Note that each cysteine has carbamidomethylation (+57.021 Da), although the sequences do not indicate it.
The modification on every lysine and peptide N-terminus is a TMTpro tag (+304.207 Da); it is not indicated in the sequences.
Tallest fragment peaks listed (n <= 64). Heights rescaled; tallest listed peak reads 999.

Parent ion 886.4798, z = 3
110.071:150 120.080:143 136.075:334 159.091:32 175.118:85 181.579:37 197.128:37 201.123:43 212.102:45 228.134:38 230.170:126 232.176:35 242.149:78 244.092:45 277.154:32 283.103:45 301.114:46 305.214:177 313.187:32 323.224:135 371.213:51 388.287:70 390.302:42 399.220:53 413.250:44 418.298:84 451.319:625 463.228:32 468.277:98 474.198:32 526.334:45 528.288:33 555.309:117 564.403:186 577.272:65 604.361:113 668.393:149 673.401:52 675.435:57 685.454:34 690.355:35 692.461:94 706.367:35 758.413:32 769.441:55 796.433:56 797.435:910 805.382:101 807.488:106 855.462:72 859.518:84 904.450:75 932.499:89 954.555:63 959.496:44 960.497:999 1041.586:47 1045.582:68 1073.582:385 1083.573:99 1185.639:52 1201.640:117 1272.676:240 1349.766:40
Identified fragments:
- 451.32: y1+
- 564.40: y2+
- 692.46: y3+
- 807.49: y4+
- 954.56: y5+
- 1041.59: y6+
- 1185.64: y8+
- 468.28: b1+
- 555.31: b2+
- 668.39: b3+
- 797.44: b4+
- 960.50: b5+
- 1073.58: b6+
- 1201.64: b7+
- 1272.68: b8+
- 675.44: y3-NH3+
- 769.44: a4+
- 932.50: a5+
- 1045.58: a6+
- 201.12: int(SL)
- 242.15: int(IQ)
- 244.09: int(DQ)
- 277.15: int(YI)
- 313.19: int(IQA)
- 120.08: immonium F
- 136.08: immonium Y
- 305.21: intact tag
First choice: YSLEYIQALSGSSFDQIK
Estimated probability: 0.99
Alternatives: none
Modifications: only the fixed ones
Chemical formula: C109[13C]14H191N23[15N]4O37
Precursor mass error: -2.6 ppm
Backbone bonds with an ion: 15 of 17
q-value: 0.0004
Source protein: Uroporphyrinogen-III synthase (Uros, P51163)
Precursor neutral mass: 2656.418 Da
Residues whose order the peaks leave open: L9-S10, G11-S12

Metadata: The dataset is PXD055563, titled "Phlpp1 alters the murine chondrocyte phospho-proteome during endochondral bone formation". The sample comes from Mus musculus. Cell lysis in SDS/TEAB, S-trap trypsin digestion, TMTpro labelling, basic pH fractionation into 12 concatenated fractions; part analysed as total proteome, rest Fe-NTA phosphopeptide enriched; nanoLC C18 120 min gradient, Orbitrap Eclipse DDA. Protease for the digest: trypsin.